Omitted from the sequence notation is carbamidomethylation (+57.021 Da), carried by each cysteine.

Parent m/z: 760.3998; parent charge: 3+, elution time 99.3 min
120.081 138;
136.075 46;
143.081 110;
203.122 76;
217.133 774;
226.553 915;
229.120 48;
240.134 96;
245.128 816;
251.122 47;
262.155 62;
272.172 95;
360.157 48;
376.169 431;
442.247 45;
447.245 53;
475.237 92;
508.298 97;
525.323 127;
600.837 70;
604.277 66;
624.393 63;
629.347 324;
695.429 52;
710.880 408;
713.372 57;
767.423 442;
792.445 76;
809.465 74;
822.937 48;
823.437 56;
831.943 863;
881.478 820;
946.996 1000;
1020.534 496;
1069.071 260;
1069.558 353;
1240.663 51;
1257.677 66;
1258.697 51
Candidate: AAPFMVELYGMFINAVPRPR - 0.99
PTMs: none
Elemental formula: C106H163N27O25S2
Calculated mass: 2278.1755 Da
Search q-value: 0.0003
Ions assigned: immonium F = 120.081; immonium Y = 136.075; b_2+ = 143.081; internal-PF-CO = 217.133; internal-VE = 229.120; b_3+ = 240.134; internal-PF = 245.128; y_2+ = 272.172; internal-MVE = 360.157; internal-PFM = 376.169; internal-PFMV = 475.237; y_4-NH3+ = 508.298; y_4+ = 525.323; y_10++ = 600.837; internal-PFMVE = 604.277; y_5+ = 624.393; y_11++ = 629.347; y_6+ = 695.429; y_12++ = 710.880; y_13++ = 767.423; y_7-NH3+ = 792.445; y_7+ = 809.465; y_14-H2O++ = 822.937; y_14-NH3++ = 823.437; y_14++ = 831.943; y_15++ = 881.478; y_16++ = 946.996; y_17++ = 1020.534; y_11-NH3+ = 1240.663; y_11+ = 1257.677

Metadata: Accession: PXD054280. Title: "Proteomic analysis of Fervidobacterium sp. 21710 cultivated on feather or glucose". Recorded for this sample: organism: Fervidobacterium sp; strain: DSM 21710; genome: CP126500. Protein cleavage by trypsin. Data acquired on Orbitrap Exploris 480.